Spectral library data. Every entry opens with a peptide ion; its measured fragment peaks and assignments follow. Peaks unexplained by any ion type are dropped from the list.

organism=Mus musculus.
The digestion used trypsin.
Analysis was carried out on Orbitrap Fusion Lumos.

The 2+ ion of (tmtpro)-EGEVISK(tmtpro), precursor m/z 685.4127
305.214,775 [tag ion]
451.319,648 [y1]
491.277,999 [b2]
538.351,664 [y2]
592.324,74 [a3]
620.320,623 [b3]
651.435,402 [y3]
691.394,121 [a4]
719.388,441 [b4]
750.503,154 [y4]
832.471,235 [b5]
861.533,87 [y5-H2O]
879.545,308 [y5]
Confidence in the match: 98%